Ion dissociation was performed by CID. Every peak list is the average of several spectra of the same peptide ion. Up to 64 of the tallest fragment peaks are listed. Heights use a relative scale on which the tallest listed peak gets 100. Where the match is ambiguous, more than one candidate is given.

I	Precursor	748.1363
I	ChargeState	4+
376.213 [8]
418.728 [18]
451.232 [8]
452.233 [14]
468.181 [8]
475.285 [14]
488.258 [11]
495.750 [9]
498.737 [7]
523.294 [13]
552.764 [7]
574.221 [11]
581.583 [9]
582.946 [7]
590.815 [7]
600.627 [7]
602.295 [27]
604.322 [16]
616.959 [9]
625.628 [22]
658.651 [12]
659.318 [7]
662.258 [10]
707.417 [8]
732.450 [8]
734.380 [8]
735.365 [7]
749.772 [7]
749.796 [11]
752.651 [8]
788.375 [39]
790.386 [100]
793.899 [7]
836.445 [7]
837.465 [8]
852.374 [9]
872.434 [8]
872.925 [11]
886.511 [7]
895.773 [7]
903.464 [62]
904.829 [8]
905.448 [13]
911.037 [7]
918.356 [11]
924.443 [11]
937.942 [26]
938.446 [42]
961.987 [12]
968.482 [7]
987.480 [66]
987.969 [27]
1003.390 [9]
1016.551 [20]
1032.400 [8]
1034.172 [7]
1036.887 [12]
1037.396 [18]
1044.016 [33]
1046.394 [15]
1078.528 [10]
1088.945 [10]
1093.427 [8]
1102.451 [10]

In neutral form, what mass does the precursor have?
Subtract 1.00728 from the m/z and multiply the result by 4: 2988.516 Da.

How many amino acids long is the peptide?
Residues: 28.

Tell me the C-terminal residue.
The residue is lysine (K).

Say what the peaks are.
376.21 y4; 418.73 b8++; 452.23 y9++; 475.29 y5; 498.74 b9++; 523.29 b5; 604.32 y6; 625.63 b17+++; 658.65 b18+++; 707.42 b7; 790.39 y8; 836.45 b8; 872.43 b16++; 872.93 b16++ isotope; 895.77 b25+++; 903.46 y9; 905.45 y17++; 937.94 b17++; 938.45 b17++ isotope; 961.99 y18++; 987.48 b18++; 987.97 b18++ isotope; 1016.55 y10; 1044.02 b19++

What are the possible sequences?
KASHVALEC[Carbamidomethyl]ALQSHPNMVILGEEVAASK (99%)

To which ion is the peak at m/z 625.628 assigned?
Ion: b17+++. m/z: 625.628. Corresponds to the first 17 residues (KASHVALECALQSHPNM), charge 3+.

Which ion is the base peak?
m/z 790.386 is labelled y8, which refers to the last 8 residues (GEEVAASK), charge 1+.

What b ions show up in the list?
b5, b7, b8, b9, b16, b17, b18, b19 and b25.